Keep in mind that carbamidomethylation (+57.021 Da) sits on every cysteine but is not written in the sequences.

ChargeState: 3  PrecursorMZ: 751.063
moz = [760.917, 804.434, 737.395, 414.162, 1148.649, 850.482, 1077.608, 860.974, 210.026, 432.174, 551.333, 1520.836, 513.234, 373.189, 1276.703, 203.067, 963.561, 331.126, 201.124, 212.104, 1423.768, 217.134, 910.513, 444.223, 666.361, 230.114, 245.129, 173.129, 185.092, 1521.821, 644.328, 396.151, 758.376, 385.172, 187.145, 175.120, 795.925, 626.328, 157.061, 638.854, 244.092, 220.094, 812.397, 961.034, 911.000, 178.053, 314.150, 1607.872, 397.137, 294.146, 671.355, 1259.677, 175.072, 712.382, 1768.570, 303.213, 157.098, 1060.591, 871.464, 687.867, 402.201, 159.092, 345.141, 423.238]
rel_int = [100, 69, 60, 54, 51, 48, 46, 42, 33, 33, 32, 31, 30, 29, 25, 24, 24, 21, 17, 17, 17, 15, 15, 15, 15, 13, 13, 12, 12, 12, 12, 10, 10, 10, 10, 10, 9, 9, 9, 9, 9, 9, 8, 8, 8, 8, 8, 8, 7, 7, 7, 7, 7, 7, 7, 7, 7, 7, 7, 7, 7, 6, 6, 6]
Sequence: SDQTVLSPFQANLIADTFRK 0.99
Elemental formula: C100H159N27O32 | Monoisotopic mass: 2250.1644 Da | Bonds covered: 16 of 19 | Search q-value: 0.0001 | Measured neutral mass: 2250.167 Da | Order taken from the database: S1-D2, T17-F18, R19-K20
Annotated peaks: y13++ at 760.917 | y14++ at 804.434 | y6 at 737.395 | b4-H2O at 414.162 | y10 at 1148.649 | y7 at 850.482 | y9 at 1077.608 | y15++ at 860.974 | b4 at 432.174 | y4 at 551.333 | y13 at 1520.836 | b5-H2O at 513.234 | int PFQ at 373.189 | y11 at 1276.703 | b2 at 203.067 | y8 at 963.561 | b3 at 331.126 | int TV at 201.124 | int QT-H2O at 212.104 | y12 at 1423.768 | y3-NH3++ at 217.134 | y16++ at 910.513 | int PFQA at 444.223 | y5 at 666.361 | int QT at 230.114 | int PF at 245.129 | int TV-CO at 173.129 | int SP at 185.092 | b6 at 644.328 | y14-NH3++ at 795.925 | y11++ at 638.854 | int DQ at 244.092 | y17++ at 961.034 | int QAN at 314.150 | y14 at 1607.872 | int PFQANL at 671.355 | y11-NH3 at 1259.677 | a2 at 175.072 | y12++ at 712.382 | y2 at 303.213 | int SP-CO at 157.098 | y9-NH3 at 1060.591 | int DQT at 345.141

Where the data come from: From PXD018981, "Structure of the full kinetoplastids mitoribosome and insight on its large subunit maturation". The study's record names Leishmania tarentolae and Trypanosoma cruzi cruzi. Protease used: trypsin. Mass spectrometer: Q Exactive.